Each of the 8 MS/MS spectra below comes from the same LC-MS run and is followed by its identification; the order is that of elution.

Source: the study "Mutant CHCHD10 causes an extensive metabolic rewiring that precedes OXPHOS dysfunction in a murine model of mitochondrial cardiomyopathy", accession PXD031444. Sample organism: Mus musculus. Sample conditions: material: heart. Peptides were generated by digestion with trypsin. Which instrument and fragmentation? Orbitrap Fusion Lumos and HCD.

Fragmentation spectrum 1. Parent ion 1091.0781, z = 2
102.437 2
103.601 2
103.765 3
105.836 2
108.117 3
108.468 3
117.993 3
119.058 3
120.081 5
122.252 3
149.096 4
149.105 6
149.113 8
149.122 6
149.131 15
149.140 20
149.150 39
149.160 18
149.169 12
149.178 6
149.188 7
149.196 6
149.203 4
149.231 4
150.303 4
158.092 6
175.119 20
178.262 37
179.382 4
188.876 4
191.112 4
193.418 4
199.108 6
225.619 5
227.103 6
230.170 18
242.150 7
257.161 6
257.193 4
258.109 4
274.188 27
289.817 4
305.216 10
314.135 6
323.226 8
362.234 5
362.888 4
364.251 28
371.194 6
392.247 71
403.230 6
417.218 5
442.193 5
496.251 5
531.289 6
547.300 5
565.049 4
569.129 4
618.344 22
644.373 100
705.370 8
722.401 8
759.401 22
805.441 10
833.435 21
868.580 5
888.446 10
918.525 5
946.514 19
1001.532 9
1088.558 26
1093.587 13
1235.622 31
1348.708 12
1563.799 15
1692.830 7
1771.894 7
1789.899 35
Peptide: (+304.21)-SPESQLFSIEDIQEVR
Estimated probability: 99%
PTMs: a TMTpro tag on the N-terminus
Elemental formula: C89[13C]7H154N22[15N]2O33
Mass error: +6.0 ppm
Intensity explained: 65%
Cleavages seen: 15 of 15
Source protein: 1-phosphatidylinositol 4,5-bisphosphate phosphodiesterase delta-1 (Plcd1, Q8R3B1)
Precursor neutral mass: 2180.142 Da
Fragment annotation: 120.081: immonium F; 158.092: y1-NH3; 175.119: y1; 199.108: internal PE-CO; 227.103: internal PE; 242.150: internal QL; 257.161: y2-NH3; 258.109: internal QE; 274.188: y2; 305.216: cleaved tag; 314.135: internal PES; 364.251: a1; 371.194: internal IQE; 392.247: b1; 403.230: y3; 442.193: internal PESQ; 531.289: y4; 618.344: b3; 644.373: y5; 705.370: b4; 759.401: y6; 805.441: a5; 833.435: b5; 888.446: y7; 918.525: a6; 946.514: b6; 1001.532: y8; 1088.558: y9; 1093.587: b7; 1235.622: y10; 1348.708: y11; 1563.799: y13; 1692.830: y14; 1771.894: y15-H2O; 1789.899: y15

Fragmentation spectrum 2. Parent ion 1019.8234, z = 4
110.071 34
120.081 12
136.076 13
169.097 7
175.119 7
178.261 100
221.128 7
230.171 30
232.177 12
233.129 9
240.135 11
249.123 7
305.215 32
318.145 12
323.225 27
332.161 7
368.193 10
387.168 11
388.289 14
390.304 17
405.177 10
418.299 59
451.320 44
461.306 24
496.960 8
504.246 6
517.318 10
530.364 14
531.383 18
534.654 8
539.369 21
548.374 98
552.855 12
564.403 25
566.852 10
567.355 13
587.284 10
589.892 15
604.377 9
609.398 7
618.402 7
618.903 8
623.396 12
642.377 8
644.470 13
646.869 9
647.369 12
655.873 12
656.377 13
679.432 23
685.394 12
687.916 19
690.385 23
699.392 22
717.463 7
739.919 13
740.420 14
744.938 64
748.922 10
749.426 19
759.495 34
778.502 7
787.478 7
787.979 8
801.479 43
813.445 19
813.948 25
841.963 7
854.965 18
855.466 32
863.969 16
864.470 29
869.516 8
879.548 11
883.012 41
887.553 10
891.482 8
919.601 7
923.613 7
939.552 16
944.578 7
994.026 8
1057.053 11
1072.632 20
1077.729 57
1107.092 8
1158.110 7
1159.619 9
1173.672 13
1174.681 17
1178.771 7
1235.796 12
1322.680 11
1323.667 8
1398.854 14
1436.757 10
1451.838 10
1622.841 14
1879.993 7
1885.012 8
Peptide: (+304.21)-ILLDQGQTHSVETPYGSVTFTVYGTPK(+304.21)PK(+304.21)
Estimated probability: 99%
PTMs: a TMTpro tag on the N-terminus, a TMTpro tag on K27 and a TMTpro tag on K29
Elemental formula: C168[13C]21H298N38[15N]6O54
Mass error: +4.7 ppm
Intensity explained: 54%
Cleavages seen: 20 of 28
Precursor neutral mass: 4075.264 Da
Fragment annotation: 110.071: immonium H; 120.081: immonium F; 136.076: immonium Y; 221.128: internal TF-CO; 249.123: internal TF; 305.215: cleaved tag; 318.145: internal PYG; 390.304: a1; 405.177: internal PYGS; 418.299: b1; 451.320: y1; 504.246: internal PYGSV; 530.364: y2-H2O; 531.383: b2; 539.369: y4²⁺; 548.374: y2; 589.892: y5²⁺; 609.398: y6-H2O²⁺; 618.402: y6²⁺; 618.903: y6²⁺ isotope; 644.470: b3; 646.869: b9-H2O²⁺; 647.369: b9-H2O²⁺ isotope; 655.873: b9²⁺; 656.377: b9²⁺ isotope; 690.385: b10-H2O²⁺; 699.392: b10²⁺; 739.919: b11-H2O²⁺; 740.420: b11-H2O²⁺ isotope; 748.922: b11²⁺; 759.495: b4; 813.445: b12²⁺; 813.948: b12²⁺ isotope; 854.965: b13-H2O²⁺; 855.466: b13-H2O²⁺ isotope; 863.969: b13²⁺; 864.470: b13²⁺ isotope; 887.553: b5; 944.578: b6; 994.026: b15²⁺; 1057.053: b17-H2O²⁺; 1072.632: b7; 1077.729: y4; 1173.672: b8; 1174.681: b8 isotope; 1178.771: y5; 1235.796: y6; 1398.854: y7

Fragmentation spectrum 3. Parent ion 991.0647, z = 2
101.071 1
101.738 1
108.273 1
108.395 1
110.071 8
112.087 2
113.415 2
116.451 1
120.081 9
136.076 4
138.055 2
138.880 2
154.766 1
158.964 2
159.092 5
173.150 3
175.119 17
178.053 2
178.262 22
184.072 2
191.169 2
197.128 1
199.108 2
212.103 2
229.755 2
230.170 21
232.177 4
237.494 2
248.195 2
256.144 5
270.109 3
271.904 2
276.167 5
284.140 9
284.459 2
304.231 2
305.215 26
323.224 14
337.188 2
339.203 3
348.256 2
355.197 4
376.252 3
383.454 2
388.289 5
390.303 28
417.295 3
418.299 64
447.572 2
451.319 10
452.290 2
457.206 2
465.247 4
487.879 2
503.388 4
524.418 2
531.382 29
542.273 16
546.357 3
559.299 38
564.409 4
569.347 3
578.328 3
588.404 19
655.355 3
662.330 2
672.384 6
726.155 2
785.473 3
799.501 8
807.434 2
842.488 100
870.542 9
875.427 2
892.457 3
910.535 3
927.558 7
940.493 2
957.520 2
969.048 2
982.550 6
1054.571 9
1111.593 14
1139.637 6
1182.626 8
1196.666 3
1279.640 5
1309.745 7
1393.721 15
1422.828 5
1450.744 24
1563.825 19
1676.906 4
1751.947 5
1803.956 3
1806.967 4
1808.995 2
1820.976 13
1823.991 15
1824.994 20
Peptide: (+304.21)-LLGPNAGPDGLIPWTR
Estimated probability: 99%
PTMs: a TMTpro tag on the N-terminus
Elemental formula: C85[13C]7H146N22[15N]2O24
Mass error: +1.6 ppm
Intensity explained: 67%
Cleavages seen: 13 of 15
Source protein: Signal transducer and activator of transcription 1 (Stat1, P42225)
Precursor neutral mass: 1980.115 Da
Fragment annotation: 112.087: immonium R-NH3; 159.092: immonium W; 175.119: y1; 212.103: internal PN; 256.144: internal PW-CO; 270.109: internal GPD; 276.167: y2; 284.140: internal PW; 305.215: cleaved tag; 390.303: a1; 418.299: b1; 503.388: a2; 531.382: b2; 542.273: y4-NH3; 559.299: y4; 588.404: b3; 655.355: y5-NH3; 672.384: y5; 785.473: y6; 799.501: b5; 842.488: y7; 870.542: b6; 910.535: b7-NH3; 927.558: b7; 940.493: y8-NH3; 957.520: y8; 982.550: precursor-NH3²⁺; 1054.571: y9; 1111.593: y10; 1139.637: b9; 1182.626: y11; 1196.666: b10; 1279.640: y12-NH3; 1309.745: b11; 1393.721: y13; 1422.828: b12; 1450.744: y14; 1563.825: y15

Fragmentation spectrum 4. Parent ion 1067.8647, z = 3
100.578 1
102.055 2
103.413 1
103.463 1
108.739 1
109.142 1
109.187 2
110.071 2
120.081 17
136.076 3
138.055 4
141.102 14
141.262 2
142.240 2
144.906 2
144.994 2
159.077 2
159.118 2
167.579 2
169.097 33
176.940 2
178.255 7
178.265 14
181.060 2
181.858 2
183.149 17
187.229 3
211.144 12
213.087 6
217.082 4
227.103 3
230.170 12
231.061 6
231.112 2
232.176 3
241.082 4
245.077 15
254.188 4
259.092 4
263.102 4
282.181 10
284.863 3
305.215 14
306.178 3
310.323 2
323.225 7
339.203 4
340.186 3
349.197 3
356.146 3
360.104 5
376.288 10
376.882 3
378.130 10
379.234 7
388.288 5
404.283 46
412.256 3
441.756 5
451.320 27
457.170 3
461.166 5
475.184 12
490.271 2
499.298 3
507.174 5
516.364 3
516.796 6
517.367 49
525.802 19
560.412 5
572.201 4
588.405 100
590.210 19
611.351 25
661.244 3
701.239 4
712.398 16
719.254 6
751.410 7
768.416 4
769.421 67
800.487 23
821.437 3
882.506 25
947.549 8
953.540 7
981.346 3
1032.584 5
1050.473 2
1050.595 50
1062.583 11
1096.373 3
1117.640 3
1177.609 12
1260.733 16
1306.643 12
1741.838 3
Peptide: (+304.21)-VLAPDFDDEFDDEEPLPAIGTC(+57.02)K(+304.21)
Estimated probability: 99%
PTMs: a TMTpro tag on the N-terminus, carbamidomethylation on C22 and a TMTpro tag on K23
Elemental formula: C130[13C]14H219N27[15N]4O48S
Mass error: +0.1 ppm
Intensity explained: 84%
Cleavages seen: 16 of 22
Source protein: Formin-binding protein 1 (Fnbp1, Q80TY0)
Precursor neutral mass: 3200.572 Da
Fragment annotation: 102.055: immonium E; 120.081: immonium F; 141.102: internal AP-CO; 159.077: internal GT; 169.097: internal AP; 183.149: internal PL-CO; 211.144: internal PL; 213.087: internal PD; 217.082: internal DE-CO; 227.103: internal EP; 231.061: internal DD; 241.082: internal EE-H2O; 245.077: internal DE; 259.092: internal EE; 263.102: internal DF; 282.181: internal LAP; 305.215: cleaved tag; 306.178: y2²⁺; 339.203: internal PAIG; 340.186: internal EPL; 356.146: internal EEP; 360.104: internal DDE; 376.288: a1; 378.130: internal DFD; 379.234: internal PLPA; 404.283: b1; 441.756: y5²⁺; 451.320: y1; 475.184: internal PDFD; 507.174: internal FDDE; 516.796: y7-H2O²⁺; 517.367: b2; 525.802: y7²⁺; 560.412: a3; 588.405: b3; 590.210: internal PDFDD; 611.351: y2; 712.398: y3; 719.254: internal PDFDDE; 751.410: y4-H2O; 769.421: y4; 800.487: b5; 882.506: y5; 947.549: b6; 953.540: y6; 1032.584: y7-H2O; 1050.595: y7; 1062.583: b7; 1177.609: b8; 1260.733: y9; 1306.643: b9

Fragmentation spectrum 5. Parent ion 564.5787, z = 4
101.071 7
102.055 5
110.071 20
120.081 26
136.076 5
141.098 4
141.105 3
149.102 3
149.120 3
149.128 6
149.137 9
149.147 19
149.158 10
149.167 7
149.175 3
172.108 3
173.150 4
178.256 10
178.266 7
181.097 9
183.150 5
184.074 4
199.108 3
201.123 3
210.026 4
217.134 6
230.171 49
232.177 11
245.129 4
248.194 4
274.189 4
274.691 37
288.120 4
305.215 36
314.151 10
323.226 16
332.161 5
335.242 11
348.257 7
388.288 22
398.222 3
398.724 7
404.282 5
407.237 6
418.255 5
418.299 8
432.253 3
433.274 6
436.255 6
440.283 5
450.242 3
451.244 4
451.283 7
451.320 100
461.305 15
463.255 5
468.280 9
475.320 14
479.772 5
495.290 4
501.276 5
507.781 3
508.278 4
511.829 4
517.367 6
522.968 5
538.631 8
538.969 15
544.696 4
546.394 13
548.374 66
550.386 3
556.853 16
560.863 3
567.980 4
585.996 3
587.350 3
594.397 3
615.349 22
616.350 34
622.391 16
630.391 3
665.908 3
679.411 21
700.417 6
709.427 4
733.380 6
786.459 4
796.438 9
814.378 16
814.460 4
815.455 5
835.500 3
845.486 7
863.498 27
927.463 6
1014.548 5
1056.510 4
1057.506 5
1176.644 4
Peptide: (+304.21)-IGFGPSPFSLTEGLPK(+304.21)
Estimated probability: 90%
PTMs: a TMTpro tag on the N-terminus and a TMTpro tag on K16
Elemental formula: C94[13C]14H169N19[15N]4O28
Mass error: -0.1 ppm
Intensity explained: 39%
Cleavages seen: 7 of 15
Source protein: Neurofilament heavy polypeptide (Nefh, P19246)
Precursor neutral mass: 2254.286 Da
Fragment annotation: 102.055: immonium E; 120.081: immonium F; 274.691: y2²⁺; 288.120: internal TEG; 305.215: cleaved tag; 314.151: internal SPF-H2O; 332.161: internal SPF; 418.299: b1; 451.320: y1; 475.320: b2; 548.374: y2; 594.397: a3; 622.391: b3; 679.411: b4; 835.500: a6; 845.486: b6-H2O; 863.498: b6; 1176.644: b9-H2O

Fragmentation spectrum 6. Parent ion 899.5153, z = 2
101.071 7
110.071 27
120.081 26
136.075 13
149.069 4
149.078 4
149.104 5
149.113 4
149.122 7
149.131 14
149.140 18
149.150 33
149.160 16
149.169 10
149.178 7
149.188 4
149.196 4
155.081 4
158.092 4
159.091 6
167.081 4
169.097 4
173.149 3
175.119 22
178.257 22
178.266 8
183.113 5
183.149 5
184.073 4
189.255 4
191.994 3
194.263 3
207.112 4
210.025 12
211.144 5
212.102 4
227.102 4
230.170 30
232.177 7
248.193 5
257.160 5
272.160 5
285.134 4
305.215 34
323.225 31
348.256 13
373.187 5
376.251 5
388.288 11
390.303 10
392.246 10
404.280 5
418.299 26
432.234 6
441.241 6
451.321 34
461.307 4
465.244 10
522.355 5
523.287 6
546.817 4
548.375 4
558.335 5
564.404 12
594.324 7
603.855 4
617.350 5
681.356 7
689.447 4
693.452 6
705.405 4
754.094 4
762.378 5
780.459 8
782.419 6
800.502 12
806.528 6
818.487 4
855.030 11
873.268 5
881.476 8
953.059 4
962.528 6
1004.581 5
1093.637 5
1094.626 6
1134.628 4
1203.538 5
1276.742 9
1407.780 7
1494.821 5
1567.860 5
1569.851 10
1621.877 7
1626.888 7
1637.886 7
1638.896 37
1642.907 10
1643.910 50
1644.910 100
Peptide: (+304.21)-SMASLSVLFGQVVR
Estimated probability: 90%
PTMs: a TMTpro tag on the N-terminus
Elemental formula: C74[13C]7H137N19[15N]2O22S
Mass error: +1.0 ppm
Intensity explained: 15%
Cleavages seen: 10 of 13
Source protein: Mitochondrial potassium channel ATP-binding subunit (Abcb8, Q9CXJ4)
Precursor neutral mass: 1797.016 Da
Fragment annotation: 101.071: immonium Q; 120.081: immonium F; 158.092: y1-NH3; 175.119: y1; 257.160: y2-NH3; 305.215: cleaved tag; 392.246: b1; 523.287: b2; 558.335: y5; 594.324: b3; 681.356: b4; 705.405: y6; 818.487: y7; 881.476: b6; 962.528: b7-H2O; 1004.581: y9

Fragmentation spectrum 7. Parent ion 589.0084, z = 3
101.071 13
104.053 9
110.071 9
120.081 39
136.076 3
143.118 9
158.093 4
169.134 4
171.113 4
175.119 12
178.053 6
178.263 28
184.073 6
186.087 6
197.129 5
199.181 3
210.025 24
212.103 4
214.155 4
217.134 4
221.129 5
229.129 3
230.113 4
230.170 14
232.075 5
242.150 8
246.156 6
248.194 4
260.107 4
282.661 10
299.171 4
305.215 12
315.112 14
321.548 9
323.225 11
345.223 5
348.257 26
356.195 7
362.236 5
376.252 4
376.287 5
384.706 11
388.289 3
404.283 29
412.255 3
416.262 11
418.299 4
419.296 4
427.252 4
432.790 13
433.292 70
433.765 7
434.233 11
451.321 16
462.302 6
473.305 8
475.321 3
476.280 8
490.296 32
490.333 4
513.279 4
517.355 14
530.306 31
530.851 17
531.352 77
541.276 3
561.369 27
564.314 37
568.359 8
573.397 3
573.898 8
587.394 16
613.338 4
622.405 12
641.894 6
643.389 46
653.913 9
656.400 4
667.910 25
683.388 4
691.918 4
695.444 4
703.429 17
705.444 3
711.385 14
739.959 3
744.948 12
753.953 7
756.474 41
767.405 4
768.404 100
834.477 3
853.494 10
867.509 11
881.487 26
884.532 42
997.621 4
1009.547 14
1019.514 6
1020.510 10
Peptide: (+304.21)-VC(+57.02)FGIQLLNAVAR
Estimated probability: 99%
PTMs: a TMTpro tag on the N-terminus and carbamidomethylation on C2
Elemental formula: C73[13C]7H134N20[15N]2O20S
Mass error: -0.4 ppm
Intensity explained: 42%
Cleavages seen: 12 of 12
Source protein: Monoglyceride lipase (Mgll, O35678)
Precursor neutral mass: 1764.003 Da
Fragment annotation: 101.071: immonium Q; 120.081: immonium F; 158.093: y1-NH3; 175.119: y1; 229.129: y2-NH3; 242.150: internal AVA; 246.156: y2; 299.171: internal GIQ; 305.215: cleaved tag; 345.223: y3; 356.195: internal NAVA; 376.287: a1; 404.283: b1; 412.255: internal GIQL; 416.262: y4; 513.279: y5-NH3; 530.306: y5; 564.314: b2; 643.389: y6; 683.388: a3; 711.385: b3; 756.474: y7; 768.404: b4; 853.494: a5; 867.509: y8-NH3; 881.487: b5; 884.532: y8; 997.621: y9; 1009.547: b6

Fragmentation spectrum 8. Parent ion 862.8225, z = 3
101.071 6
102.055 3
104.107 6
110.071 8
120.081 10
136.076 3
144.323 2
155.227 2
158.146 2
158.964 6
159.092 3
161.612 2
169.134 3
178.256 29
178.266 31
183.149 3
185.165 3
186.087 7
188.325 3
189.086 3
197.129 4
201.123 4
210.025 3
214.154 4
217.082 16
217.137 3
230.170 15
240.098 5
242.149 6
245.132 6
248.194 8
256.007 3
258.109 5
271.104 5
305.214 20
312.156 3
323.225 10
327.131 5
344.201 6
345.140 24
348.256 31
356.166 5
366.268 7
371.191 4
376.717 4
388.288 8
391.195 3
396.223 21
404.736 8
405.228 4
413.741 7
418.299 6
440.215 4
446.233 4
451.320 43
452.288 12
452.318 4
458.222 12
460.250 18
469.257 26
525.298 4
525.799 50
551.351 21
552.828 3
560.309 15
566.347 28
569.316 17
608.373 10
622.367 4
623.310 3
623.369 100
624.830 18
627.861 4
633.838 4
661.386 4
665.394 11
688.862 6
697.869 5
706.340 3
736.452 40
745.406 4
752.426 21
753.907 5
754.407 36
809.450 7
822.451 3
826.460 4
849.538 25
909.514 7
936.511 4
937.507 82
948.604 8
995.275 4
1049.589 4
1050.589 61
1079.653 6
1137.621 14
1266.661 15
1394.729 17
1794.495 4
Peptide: (+304.21)-FVGGSGQISEQIMVLLGDK(+304.21)
Estimated probability: 99%
PTMs: a TMTpro tag on the N-terminus and a TMTpro tag on K19
Elemental formula: C103[13C]14H194N24[15N]4O34S
Mass error: +2.8 ppm
Intensity explained: 56%
Cleavages seen: 18 of 18
Source protein: Amine oxidase [flavin-containing] A (Maoa, Q64133)
Precursor neutral mass: 2585.446 Da
Fragment annotation: 101.071: immonium Q; 102.055: immonium E; 120.081: immonium F; 186.087: internal GQ; 189.086: internal SE-CO; 201.123: internal IS; 214.154: internal QI-CO; 217.082: internal SE; 217.137: internal IM-CO; 240.098: internal EQ-H2O; 242.149: internal QI; 245.132: internal IM; 258.109: internal EQ; 305.214: cleaved tag; 327.131: internal SEQ-H2O; 344.201: internal IMV; 345.140: internal SEQ; 371.191: internal EQI; 451.320: y1; 452.288: b1; 458.222: internal QISE; 551.351: b2; 566.347: y2; 608.373: b3; 623.369: y3; 665.394: b4; 736.452: y4; 752.426: b5; 809.450: b6; 849.538: y5; 909.514: a7; 937.507: b7; 948.604: y6; 1050.589: b8; 1079.653: y7; 1137.621: b9; 1266.661: b10; 1394.729: b11